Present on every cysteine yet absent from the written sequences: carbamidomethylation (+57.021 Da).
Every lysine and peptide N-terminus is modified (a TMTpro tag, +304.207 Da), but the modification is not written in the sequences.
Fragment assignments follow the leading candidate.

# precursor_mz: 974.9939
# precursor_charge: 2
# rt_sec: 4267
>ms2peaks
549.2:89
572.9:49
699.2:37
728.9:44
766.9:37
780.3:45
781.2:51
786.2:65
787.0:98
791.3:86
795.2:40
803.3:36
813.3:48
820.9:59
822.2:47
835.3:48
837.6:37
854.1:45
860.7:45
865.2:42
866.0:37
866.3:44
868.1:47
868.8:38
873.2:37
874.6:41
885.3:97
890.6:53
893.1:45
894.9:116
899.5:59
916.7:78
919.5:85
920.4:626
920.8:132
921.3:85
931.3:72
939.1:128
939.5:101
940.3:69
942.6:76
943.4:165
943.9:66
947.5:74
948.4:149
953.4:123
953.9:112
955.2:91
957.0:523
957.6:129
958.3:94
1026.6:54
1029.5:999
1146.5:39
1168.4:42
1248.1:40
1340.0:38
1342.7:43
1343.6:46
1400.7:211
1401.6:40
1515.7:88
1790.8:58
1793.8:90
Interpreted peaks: 549.2 [b2], 572.9 [y10++], 803.3 [y7], 920.4 [b7], 1029.5 [y9], 1146.5 [b9], 1342.7 [b11-H2O], 1343.6 [y13], 1400.7 [y14], 1401.6 [y14 M+1], 1515.7 [y15]
Possible identities:
1) EDGGAADPETLATELR (prob. 90%)
PTMs: only the fixed ones
Formula: C75[13C]7H134N20[15N]2O32
Cleavages seen: 6 of 15
Protein's organism: Streptomyces formicae
Neutral mass: 1947.973 Da

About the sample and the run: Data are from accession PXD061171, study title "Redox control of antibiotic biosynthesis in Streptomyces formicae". Sampled organism(s): Streptomyces formicae. Digestion was done with trypsin. Measured on Orbitrap Eclipse (CID). The fragment scans are low resolution (about ±0.5 m/z).